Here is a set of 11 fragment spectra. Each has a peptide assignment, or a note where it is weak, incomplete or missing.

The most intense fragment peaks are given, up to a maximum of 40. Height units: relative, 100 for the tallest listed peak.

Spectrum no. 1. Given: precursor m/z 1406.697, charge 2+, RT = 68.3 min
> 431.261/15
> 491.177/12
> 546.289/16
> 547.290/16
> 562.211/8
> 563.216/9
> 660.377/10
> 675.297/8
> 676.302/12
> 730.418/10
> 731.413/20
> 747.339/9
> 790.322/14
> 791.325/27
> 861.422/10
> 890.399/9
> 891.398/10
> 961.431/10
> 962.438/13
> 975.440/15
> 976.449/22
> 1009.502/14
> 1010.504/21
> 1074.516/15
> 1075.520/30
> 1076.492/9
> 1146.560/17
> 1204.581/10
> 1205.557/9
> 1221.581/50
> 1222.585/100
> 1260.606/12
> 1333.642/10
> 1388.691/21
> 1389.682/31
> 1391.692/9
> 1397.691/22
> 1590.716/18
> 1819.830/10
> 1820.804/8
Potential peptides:
1. LASVPAGGAVAVSAAPGSAAPAAGSAPAAAEEK and a calcium ion in place of two protons (+37.947 Da), position not fixed by the fragments (prob. 40%)
2. none of these (prob. 60%)
Ions assigned: y29(2+) 1221.581, precursor-H2O(2+) 1397.691, y18 1590.716, y21 1819.830, y17(2+) 747.339

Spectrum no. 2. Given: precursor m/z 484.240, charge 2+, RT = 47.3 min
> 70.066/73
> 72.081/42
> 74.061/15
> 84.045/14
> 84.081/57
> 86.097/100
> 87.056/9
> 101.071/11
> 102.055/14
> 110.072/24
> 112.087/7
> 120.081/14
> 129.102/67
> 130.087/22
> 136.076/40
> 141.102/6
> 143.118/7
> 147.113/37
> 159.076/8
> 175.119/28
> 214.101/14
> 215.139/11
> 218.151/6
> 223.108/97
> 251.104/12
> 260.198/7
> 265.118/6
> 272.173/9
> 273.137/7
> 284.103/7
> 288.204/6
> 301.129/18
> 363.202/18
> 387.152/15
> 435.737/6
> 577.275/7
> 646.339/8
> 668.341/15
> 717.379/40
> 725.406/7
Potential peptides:
1. SYAEE(+57.02)LAK (prob. 35%)
2. SYAE(+57.02)ELAK (prob. 35%)
3. none of these (prob. 30%)
Ions assigned under the best match: L/I immonium 86.097, a2 223.108, y1-H2O 129.102, K-NH3 immonium 84.081, Y immonium 136.076, y6 717.379, y1 147.113, y1-NH3 130.087, AEE(+57.02) internal 387.152, E-H2O immonium 84.045, E immonium 102.055, b2 251.104, y5 646.339, y2 218.151

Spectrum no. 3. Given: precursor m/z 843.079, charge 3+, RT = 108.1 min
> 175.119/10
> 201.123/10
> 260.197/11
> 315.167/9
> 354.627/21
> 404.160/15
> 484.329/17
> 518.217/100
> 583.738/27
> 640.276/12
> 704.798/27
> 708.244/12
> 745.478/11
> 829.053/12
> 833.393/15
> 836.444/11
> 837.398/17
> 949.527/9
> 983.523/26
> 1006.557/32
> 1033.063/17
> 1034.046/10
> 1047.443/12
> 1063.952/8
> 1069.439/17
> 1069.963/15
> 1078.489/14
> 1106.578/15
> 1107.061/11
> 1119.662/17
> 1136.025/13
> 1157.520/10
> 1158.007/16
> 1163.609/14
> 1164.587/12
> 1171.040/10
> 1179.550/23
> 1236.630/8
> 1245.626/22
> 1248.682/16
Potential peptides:
1. M(+15.99)YD(-18.01)YHVLDMIELGIENFVSLK (prob. 85%)
2. none of these (prob. 15%)
Ions assigned: b8(2+) 518.217, y9 1006.557, b9(2+) 583.738, b11(2+) 704.798, b5(2+) 354.627, precursor-NH3(3+) 837.398, y11 1248.682, b6(2+) 404.160, b5 708.244, b10(2+) 640.276, y2 260.197, y7 836.444, SL internal 201.123, y8 949.527

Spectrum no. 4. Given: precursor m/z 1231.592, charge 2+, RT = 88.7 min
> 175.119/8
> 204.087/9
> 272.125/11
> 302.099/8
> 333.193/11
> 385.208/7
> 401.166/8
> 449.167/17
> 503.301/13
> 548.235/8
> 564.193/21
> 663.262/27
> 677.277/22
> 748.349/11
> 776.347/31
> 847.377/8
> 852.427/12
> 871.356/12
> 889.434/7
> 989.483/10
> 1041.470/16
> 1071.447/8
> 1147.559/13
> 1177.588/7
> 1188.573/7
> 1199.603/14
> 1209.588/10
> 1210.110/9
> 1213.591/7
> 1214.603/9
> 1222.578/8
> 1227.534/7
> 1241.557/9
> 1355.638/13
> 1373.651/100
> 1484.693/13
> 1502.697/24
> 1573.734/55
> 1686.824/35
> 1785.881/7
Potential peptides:
1. (+57.02)-IDFEDVIAEPEGTHSFDGIWK (prob. 40%)
2. IDFE(+57.02)DVIAEPEGTHSFDGIWK (prob. 15%)
3. IDFED(+57.02)VIAEPEGTHSFDGIWK (prob. 10%)
4. ID(+57.02)FEDVIAEPEGTHSFDGIWK (prob. 10%)
5. none of these (prob. 25%)
Ions assigned under the best match: y12 1373.651, y14 1573.734, y15 1686.824, b6 776.347, y13 1502.697, b5 677.277, y10 1147.559, y12-H2O 1355.638, y13-H2O 1484.693, y4 503.301, y7 852.427, a6 748.349, y2 333.193, y8 989.483, precursor-H2O(2+) 1222.578, b7 889.434, y16 1785.881

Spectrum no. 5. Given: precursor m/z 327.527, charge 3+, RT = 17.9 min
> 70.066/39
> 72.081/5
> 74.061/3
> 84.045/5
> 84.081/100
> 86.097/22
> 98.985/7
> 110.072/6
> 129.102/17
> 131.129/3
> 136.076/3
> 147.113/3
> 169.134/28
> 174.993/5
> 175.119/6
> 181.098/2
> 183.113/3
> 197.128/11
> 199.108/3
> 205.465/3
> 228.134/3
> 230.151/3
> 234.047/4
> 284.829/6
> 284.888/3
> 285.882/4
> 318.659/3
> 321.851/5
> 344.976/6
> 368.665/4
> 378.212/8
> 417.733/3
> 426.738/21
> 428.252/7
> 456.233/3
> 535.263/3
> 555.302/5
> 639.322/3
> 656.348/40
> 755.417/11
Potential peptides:
1. KPVTVH(+57.02)SR (prob. 75%)
2. none of these (prob. 25%)
Ions assigned: K-NH3 immonium 84.081, y5 656.348, P immonium 70.066, y7(2+) 426.738, y6 755.417, y6(2+) 378.212, y1 175.119, H immonium 110.072, y7(3+) 284.829, V immonium 72.081, y4 555.302, precursor-NH3(3+) 321.851, y3 456.233, y7-H2O(2+) 417.733, y5-NH3 639.322, T immonium 74.061

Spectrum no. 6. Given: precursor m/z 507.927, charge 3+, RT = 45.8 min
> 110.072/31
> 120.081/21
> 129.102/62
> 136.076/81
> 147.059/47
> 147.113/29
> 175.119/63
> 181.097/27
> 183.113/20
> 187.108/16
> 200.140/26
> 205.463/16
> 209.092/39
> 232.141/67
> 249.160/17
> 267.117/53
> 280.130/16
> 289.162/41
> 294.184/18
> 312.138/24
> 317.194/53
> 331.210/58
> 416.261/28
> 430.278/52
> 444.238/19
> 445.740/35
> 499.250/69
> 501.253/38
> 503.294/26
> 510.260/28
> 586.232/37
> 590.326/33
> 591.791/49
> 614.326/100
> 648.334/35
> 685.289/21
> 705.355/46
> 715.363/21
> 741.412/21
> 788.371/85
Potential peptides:
1. EPLYEK(+57.02)DSSVAAR (prob. 70%)
2. EPLYE(+57.02)KDSSVAAR (prob. 15%)
Ions assigned under the best match: Y immonium 136.076, y1 175.119, y3 317.194, y10(2+) 591.791, y7 705.355, b2-H2O 209.092, y9-H2O(2+) 501.253, y8(2+) 445.740, y11(2+) 648.334, y6 590.326, y4 416.261, y9(2+) 510.260, y5 503.294

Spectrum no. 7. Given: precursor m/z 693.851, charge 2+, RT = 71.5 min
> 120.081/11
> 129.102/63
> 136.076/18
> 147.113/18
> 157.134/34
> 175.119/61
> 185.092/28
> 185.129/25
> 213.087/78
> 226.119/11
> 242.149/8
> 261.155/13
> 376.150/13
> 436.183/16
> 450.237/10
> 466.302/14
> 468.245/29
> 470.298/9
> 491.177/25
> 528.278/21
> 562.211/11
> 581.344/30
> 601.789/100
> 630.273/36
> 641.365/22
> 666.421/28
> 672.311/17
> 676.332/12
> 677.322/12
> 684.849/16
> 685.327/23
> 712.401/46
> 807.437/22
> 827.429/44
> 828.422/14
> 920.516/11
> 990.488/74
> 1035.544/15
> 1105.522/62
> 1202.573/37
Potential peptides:
1. LAPDYDALD(-18.01)VANK (prob. 85%)
2. none of these (prob. 15%)
Ions assigned: y11(2+) 601.789, PD internal 213.087, y9 990.488, y1-H2O 129.102, y10 1105.522, y7 712.401, y8 827.429, y11 1202.573, a2 157.134, PD-CO internal 185.092, b2 185.129, PDYD internal 491.177, y6 641.365, y5 528.278, y1 147.113, Y immonium 136.076, precursor-H2O(2+) 684.849, PDY internal 376.150, y2 261.155

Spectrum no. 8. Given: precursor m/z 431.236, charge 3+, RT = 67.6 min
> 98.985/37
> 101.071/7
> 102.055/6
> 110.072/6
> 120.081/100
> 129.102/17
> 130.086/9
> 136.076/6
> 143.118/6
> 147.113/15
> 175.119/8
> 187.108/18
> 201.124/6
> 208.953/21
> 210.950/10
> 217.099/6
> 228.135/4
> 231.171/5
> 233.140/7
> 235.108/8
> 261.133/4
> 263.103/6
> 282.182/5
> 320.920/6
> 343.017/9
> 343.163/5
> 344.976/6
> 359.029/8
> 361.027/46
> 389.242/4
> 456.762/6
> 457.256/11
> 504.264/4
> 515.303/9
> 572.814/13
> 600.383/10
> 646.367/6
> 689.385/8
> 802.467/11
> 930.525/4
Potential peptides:
1. FDVQLK(+57.02)DLEK (prob. 70%)
2. none of these (prob. 30%)
Ions assigned: F immonium 120.081, y1-H2O 129.102, y1 147.113, y9(2+) 572.814, y7-NH3(2+) 457.256, y6 802.467, y1-NH3 130.086, y8(2+) 515.303, a2 235.108, y5 689.385, Q immonium 101.071, b2 263.103, y7-H2O(2+) 456.762, E immonium 102.055, DVQ internal 343.163, y4 504.264, y7 930.525, y3 389.242, VQ internal 228.135

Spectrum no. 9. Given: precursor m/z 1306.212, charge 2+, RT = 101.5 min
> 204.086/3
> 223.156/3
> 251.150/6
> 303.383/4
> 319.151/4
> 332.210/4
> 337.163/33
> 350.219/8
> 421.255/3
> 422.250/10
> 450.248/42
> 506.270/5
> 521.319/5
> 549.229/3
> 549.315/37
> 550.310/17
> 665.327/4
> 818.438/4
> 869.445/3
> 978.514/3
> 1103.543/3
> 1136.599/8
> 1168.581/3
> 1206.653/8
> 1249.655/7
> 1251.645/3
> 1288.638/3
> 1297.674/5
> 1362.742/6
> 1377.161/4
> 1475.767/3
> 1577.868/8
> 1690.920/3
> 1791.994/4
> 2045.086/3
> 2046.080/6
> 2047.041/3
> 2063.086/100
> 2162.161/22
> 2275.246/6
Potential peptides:
1. AQHIVPC(+71.04)TISQLLSATLVDEVFR (prob. 75%)
2. none of these (prob. 25%)
Ions assigned: y18 2063.086, b4 450.248, b5 549.315, b3 337.163, y19 2162.161, a4 422.250, y14 1577.868, y10 1136.599, y21(2+) 1206.653, HIV internal 350.219, b11 1249.655, HI internal 251.150, y18-NH3 2046.080, y20 2275.246, precursor-NH3(2+) 1297.674, a5 521.319, y5 665.327, b3-H2O 319.151, y16 1791.994, y3 421.255, HI-CO internal 223.156, b19-NH3 2045.086

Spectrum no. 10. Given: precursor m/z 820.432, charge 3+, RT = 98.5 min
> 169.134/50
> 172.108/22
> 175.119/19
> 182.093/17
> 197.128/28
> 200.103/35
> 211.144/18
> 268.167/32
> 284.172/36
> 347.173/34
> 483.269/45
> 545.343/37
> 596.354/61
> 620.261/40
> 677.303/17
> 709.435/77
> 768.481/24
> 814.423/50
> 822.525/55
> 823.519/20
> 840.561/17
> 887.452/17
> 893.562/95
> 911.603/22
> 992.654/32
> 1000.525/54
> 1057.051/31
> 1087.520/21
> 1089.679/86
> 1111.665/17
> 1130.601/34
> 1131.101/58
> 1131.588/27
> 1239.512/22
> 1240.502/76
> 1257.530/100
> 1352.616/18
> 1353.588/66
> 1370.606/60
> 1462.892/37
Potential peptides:
1. QAFLDELESSDLPVALLLAQHK, carrying a sodium ion in place of a proton (+21.982 Da) at an undetermined site (prob. 90%)
Ions assigned: b11 1257.530, y8 893.562, y10 1089.679, y6 709.435, b11-NH3 1240.502, b12-NH3 1353.588, y5 596.354, b12 1370.606, y20(2+)+i 1131.101, y7 822.525, y18(2+) 1000.525, PV-CO internal 169.134, precursor-H2O(3+) 814.423, y4 483.269, y10(2+) 545.343, y2 284.172, b2 200.103, y20(2+) 1130.601, b3 347.173, PVA internal 268.167, y19(2+) 1057.051, PV internal 197.128, a2 172.108, b11-H2O 1239.512, LP internal 211.144, b12-H2O 1352.616, b2-H2O 182.093

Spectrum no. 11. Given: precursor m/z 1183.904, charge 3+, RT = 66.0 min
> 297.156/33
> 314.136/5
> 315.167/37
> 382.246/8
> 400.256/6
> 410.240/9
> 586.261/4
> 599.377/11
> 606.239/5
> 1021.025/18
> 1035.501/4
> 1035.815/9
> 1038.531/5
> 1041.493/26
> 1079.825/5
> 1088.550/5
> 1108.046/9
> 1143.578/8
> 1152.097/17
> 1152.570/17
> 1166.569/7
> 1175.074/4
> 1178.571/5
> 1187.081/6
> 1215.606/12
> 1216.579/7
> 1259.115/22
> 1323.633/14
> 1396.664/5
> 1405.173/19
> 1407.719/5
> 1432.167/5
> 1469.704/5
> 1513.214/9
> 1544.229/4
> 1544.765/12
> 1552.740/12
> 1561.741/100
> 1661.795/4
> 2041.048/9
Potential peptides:
1. LNSLPSEYESGSAC(+71.04)PAQTVHYRPINLSSSENK (prob. 90%)
Ions assigned: y28(2+) 1561.741, b3 315.167, b3-H2O 297.156, y23(2+) 1259.115, y25(2+) 1405.173, y18(2+) 1021.025, y24(2+) 1323.633, y22(2+) 1215.606, y28-H2O(2+) 1552.740, y13 1544.765, y19(2+) 1108.046, y27(2+) 1513.214, b4-H2O 410.240, y18 2041.048, y20(2+) 1143.578, y21(2+) 1187.081, y26(2+) 1469.704, y21-NH3(2+) 1178.571, PSEYE internal 606.239, y10 1088.550, y12 1407.719, y25-NH3(2+) 1396.664, PSE internal 314.136, y30(2+) 1661.795

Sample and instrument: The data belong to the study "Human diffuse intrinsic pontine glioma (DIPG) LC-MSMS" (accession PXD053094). Sample organism: Homo sapiens. Experimental condition: material: anti-Flag immunoprecipitate from whole-cell lysate; extract: Flag affinity pull-down, SDS-PAGE gel bands. The protease used was trypsin. The measurements used Q Exactive HF as the mass spectrometer and HCD for fragmentation.